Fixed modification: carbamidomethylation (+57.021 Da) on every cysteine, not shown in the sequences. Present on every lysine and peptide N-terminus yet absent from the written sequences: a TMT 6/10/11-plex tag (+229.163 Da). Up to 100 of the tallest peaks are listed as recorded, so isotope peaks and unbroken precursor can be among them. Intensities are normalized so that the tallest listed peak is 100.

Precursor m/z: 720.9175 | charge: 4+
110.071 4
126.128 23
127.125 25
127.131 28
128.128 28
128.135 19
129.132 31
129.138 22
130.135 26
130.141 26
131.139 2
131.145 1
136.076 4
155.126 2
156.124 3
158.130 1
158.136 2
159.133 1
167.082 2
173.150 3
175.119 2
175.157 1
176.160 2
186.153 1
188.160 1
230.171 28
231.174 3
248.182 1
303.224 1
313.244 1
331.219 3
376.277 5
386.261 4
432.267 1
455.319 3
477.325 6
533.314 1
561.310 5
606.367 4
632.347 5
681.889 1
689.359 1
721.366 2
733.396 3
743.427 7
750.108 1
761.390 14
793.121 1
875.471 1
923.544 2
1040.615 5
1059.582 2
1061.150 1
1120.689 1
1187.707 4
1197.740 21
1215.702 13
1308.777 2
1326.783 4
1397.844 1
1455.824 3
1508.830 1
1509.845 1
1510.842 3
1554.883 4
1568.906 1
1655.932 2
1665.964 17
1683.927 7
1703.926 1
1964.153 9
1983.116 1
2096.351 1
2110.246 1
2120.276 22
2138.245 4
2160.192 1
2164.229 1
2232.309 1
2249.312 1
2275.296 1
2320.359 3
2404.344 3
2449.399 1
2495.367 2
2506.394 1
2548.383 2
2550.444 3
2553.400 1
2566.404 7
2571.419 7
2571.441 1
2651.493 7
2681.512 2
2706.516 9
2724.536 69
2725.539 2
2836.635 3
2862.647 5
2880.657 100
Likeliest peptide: TTEAEPKPLEEPKHETK
Assignment confidence: confident, 99%
Elemental formula: C117[13C]16H218N26[15N]4O39
Theoretical neutral mass: 2879.6416 Da
Explained intensity: 74%
Backbone bonds with an ion: 14 of 16
Species: Homo sapiens
Order not shown by the fragments: P6-K7, P12-K13
Peak annotations: 376.277: y(1); 477.325: y(2); 606.367: y(3); 743.427: y(4); 1197.740: y(6); 1326.783: y(7); 1455.824: y(8); 1568.906: y(9); 1665.964: y(10); 2120.276: y(12); 2249.312: y(13); 2320.359: y(14); 2449.399: y(15); 2550.444: y(16); 331.219: b(1); 432.267: b(2); 561.310: b(3); 632.347: b(4); 761.390: b(5); 1215.702: b(7); 1554.883: b(10); 1683.927: b(11); 2138.245: b(13); 2275.296: b(14); 2404.344: b(15); 1308.777: y(7)-H2O; 2232.309: y(13)-NH3; 303.224: a(1); 533.314: a(3); 733.396: a(5); 1187.707: a(7); 1655.932: a(11); 2110.246: a(13); 2880.657: prec; 923.544: internal PKPLEE; 110.071: Imm-H; 230.171: tag ion; 126.128: reporter ion; 127.125: reporter ion; 127.131: reporter ion; 128.128: reporter ion; 128.135: reporter ion; 129.132: reporter ion; 129.138: reporter ion; 130.135: reporter ion; 130.141: reporter ion; 131.139: reporter ion; 131.145: reporter ion; 231.174: tag ion iso1

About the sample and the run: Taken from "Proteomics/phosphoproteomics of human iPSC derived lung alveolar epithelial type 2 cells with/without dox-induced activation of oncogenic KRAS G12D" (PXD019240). Biological source: Homo sapiens. Sample details: strain: iPSC line with NKX2-1 GFP and SFTPC tdTomato reporters; material: iPSC-derived alveolar epithelial type 2 cells; genotype: doxycycline-inducible KRAS G12D in AAVS1; extract: whole proteome; tmt mix: doxycycline vs vehicle. Proteolytic enzyme: trypsin. MS/MS acquired on Q Exactive HF-X. Peaks come from MaxQuant's processed lists, in which most multiply charged fragments are given as 1+.